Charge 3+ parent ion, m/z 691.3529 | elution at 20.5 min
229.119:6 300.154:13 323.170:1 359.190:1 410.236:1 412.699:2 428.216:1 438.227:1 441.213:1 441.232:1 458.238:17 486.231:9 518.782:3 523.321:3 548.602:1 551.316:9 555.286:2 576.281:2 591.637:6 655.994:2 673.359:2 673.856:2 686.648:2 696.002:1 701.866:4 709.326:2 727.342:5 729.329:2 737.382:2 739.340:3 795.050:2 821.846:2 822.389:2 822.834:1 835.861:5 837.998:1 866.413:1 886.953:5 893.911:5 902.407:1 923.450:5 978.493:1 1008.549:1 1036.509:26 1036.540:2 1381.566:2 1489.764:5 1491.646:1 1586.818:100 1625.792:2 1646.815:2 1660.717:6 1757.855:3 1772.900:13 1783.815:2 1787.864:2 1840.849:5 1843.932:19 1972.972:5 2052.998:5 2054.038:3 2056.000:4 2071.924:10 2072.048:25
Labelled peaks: 576.281 is y4, 739.340 is y5 +Y, 1036.509 is y8 +PSI, 673.359 is y11^2 +PVL, 701.866 is y12^2 +G, 1489.764 is y13 +S, 1586.818 is y14 +P, 1772.900 is y15 +W, 886.953 is y15^2, 591.637 is y15^3, 1843.932 is y16 +A, 1972.972 is y17 +E, 229.119 is b2 +VE, 300.154 is b3 +A, 486.231 is b4 +W, 727.342 is b7 +PSG, 923.450 is b9 +PV, 1036.540 is b10 +L, 709.326 is b7-H2O, 458.238 is a4, 1008.549 is a10, 2072.048 is precursor, 551.316 is int. PSGPVL, 673.856 is y11^2 M+1
Candidate: VEAWPSGPVLPSIYHEYK [0.99]
PTMs: none; Monoisotopic mass: 2071.0415 Da; Intensity explained: 75%; Bonds covered: 11 of 17; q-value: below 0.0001; Protein match: Uncharacterized phage-associated protein-like protein (Amuc_2017, B2UP56); Observed mass: 2071.037 Da

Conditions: This one is from Akkermansia muciniphila ATCC BAA-835. Sample details: strain: ATCC BAA-835; treatment: monoculture; medium: BHI base medium; material: cell pellet; time: 24 h. Proteins were subjected to digestion with trypsin. Analysis was carried out on timsTOF Pro.